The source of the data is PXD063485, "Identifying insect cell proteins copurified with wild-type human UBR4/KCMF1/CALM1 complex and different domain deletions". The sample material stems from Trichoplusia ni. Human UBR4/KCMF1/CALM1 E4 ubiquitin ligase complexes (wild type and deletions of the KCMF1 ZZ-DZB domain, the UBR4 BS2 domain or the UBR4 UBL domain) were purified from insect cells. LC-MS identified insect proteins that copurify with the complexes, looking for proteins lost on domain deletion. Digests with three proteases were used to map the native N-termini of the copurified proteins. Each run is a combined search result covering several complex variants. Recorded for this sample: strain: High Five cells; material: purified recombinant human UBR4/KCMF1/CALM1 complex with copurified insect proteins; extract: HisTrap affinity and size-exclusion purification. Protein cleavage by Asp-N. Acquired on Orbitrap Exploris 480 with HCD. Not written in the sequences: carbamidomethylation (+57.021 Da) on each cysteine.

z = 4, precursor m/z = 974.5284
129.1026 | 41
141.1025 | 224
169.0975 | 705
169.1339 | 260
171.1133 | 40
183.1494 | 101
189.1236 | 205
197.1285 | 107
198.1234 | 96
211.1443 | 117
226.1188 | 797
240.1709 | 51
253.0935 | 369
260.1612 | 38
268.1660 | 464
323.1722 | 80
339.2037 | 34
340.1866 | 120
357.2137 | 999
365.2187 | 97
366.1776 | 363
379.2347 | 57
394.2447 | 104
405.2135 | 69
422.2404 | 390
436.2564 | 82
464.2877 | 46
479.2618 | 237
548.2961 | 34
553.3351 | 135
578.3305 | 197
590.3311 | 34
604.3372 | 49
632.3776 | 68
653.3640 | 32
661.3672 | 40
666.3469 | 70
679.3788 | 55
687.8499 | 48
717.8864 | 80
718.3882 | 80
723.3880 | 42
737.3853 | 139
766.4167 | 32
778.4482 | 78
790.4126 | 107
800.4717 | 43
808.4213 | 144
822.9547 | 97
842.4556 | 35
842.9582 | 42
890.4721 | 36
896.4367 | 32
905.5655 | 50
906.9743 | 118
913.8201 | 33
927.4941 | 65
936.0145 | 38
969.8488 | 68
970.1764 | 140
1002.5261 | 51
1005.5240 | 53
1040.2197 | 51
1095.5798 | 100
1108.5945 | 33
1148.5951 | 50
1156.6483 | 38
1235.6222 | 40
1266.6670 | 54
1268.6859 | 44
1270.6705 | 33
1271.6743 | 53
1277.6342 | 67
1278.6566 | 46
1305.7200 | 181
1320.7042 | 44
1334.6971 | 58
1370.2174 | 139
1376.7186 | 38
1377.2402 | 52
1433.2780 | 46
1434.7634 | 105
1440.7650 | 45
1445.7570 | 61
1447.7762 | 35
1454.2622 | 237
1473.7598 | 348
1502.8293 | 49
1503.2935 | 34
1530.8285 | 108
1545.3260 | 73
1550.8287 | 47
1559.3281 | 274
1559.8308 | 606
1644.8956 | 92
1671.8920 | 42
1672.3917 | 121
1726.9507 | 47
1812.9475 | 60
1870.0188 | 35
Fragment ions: 189.1236 (y2+ +VA), 260.1612 (y3+ +A), 357.2137 (y4+ +P), 553.3351 (y6+ +PV), 778.4482 (y8+ +PQ), 253.0935 (b2+ +DH), 366.1776 (b3+ +I), 479.2618 (b4+ +L), 578.3305 (b5+ +V), 679.3788 (b6+ +T), 808.4213 (b7+ +E), 1148.5951 (b10+ +PKD), 1277.6342 (b11+ +E), 687.8499 (b12++ +P), 1473.7598 (b13+ +V), 737.3853 (b13++), 842.4556 (b15++ +PL), 1812.9475 (b16+ +E), 906.9743 (b16++), 1334.6971 (b24++), 1370.2174 (b25++ +A), 913.8201 (b25+++), 1454.2622 (b27++ +PA), 969.8488 (b27+++), 1559.3281 (b29++ +PL), 1671.8920 (b31++ +PQ), 171.1133 (y2-H2O+), 339.2037 (y4-H2O+), 661.3672 (b6-H2O+), 790.4126 (b7-H2O+), 1445.7570 (b27-NH3++), 1550.8287 (b29-NH3++), 141.1025 (internal AP-CO), 169.0975 (internal AP), 169.1339 (internal PV-CO), 183.1494 (internal PL-CO), 197.1285 (internal PV), 198.1234 (internal PQ-CO), 211.1443 (internal PL), 226.1188 (internal PQ), 268.1660 (internal VPA), 323.1722 (internal PQP), 340.1866 (internal PLE), 365.2187 (internal PVPA), 379.2347 (internal PAPL), 422.2404 (internal PQPV), 436.2564 (internal PLPQ), 464.2877 (internal PVPAV), 590.3311 (internal PQPVPA), 632.3776 (internal PLPQPV), 666.3469 (internal PKDEPV), 842.9582 (b15++ 13C), 970.1764 (b27+++ 13C), 1559.8308 (b29++ 13C), 1672.3917 (b31++ 13C)
Likeliest peptide: DHILVTEPKDEPVPLEPTSDVRSLAPAPLPQPVPAVA
Posterior probability: 0.99
Modified residues: none | Mass error: +1.7 ppm | Explained intensity: 79% | Cleavages seen: 20 of 36 | Observed mass: 3894.084 Da